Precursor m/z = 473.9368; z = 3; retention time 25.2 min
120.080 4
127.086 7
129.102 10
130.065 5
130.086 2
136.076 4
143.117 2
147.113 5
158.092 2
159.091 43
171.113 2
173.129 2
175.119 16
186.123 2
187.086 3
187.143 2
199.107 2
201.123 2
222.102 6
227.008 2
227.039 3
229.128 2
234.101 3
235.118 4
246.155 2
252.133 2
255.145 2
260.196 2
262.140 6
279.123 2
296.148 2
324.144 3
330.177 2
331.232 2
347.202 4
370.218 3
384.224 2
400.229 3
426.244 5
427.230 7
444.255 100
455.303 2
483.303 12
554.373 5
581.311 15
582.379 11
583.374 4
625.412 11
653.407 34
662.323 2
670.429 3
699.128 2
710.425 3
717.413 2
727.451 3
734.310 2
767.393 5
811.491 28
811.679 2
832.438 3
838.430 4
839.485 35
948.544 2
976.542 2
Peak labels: internal GI-CO at 143.117, y1-NH3 at 158.092, imm. W at 159.091, internal GI at 171.113, y1 at 175.119, internal PT at 199.107, y2-NH3 at 229.128, internal HP at 235.118, y2 at 246.155, internal WH-CO at 296.148, internal WH at 324.144, y3-NH3 at 330.177, y3 at 347.202, b3 at 370.218, y4-H2O at 426.244, y4-NH3 at 427.230, y4 at 444.255, b4 at 483.303, y5 at 581.311, a6 at 625.412, b6 at 653.407, y6 at 767.393, a7 at 811.491, y7 at 838.430, b7 at 839.485, a8 at 948.544, b8 at 976.542
Peptide candidates:
  (+57.02)-RVGIVAWHPTAR	leaning
Observed mass: 1418.789 Da

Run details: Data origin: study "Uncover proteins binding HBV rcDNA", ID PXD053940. Origin (species): Homo sapiens. Experimental condition: strain: HepG2-NTCP-K7; material: cell extract; time: 5 min; extract: streptavidin bead pull-down, urea elution. Digestion was done with trypsin. MS instrument: Orbitrap Exploris 480 | fragmentation: HCD.